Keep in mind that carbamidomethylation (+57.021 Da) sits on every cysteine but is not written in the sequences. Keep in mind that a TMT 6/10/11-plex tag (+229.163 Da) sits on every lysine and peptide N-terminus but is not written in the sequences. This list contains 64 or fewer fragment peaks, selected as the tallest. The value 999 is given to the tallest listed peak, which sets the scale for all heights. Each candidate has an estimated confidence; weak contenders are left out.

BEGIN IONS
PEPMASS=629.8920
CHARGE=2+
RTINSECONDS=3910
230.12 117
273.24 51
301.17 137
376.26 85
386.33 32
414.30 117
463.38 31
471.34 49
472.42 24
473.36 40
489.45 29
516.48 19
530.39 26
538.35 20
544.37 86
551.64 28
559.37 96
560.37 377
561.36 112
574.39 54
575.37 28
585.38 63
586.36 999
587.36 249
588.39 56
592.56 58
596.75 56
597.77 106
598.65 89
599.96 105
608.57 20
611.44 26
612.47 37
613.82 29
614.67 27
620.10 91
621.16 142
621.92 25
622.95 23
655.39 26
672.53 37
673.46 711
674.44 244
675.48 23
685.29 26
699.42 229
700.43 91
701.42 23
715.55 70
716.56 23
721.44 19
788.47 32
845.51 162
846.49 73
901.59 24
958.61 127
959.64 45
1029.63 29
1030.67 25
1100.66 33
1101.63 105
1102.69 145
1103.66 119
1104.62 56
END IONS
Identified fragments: a1 = 273.24 | b1 = 301.17 | y1 = 376.26 | a2 = 386.33 | b2 = 414.30 | y2 = 463.38 | b3 = 471.34 | y3 = 560.37 | y3 13C = 561.36 | b4 = 586.36 | b4 13C = 587.36 | precursor-H2O++ = 621.16 | y4-H2O = 655.39 | y4 = 673.46 | y4 13C = 674.44 | b5 = 699.42 | b5 13C = 700.43 | y5 = 788.47 | y6 = 845.51 | y6 13C = 846.49 | y7 = 958.61 | y7 13C = 959.64
Candidates, best first:
- AIGDLPSK: very high
Chemical formula: C51[13C]8H101N11[15N]2O16
Calculated mass: 1257.7698 Da
Precursor mass error: -0.3 ppm
Share of listed intensity explained: 66%
Backbone bonds with an ion: 7 of 7
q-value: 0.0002
Measured neutral mass: 1257.769 Da

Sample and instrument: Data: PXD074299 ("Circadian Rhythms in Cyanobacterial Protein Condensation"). Material from Synechococcus elongatus PCC 7942 = FACHB-805 was analysed. Conditions of this sample: strain: PCC 7942; time: dusk; extract: insoluble pellet fraction. Enzyme used for proteolysis: trypsin. How were the spectra acquired? On Orbitrap Fusion Lumos, using CID. MS2 resolution: low (0.5 m/z tolerance).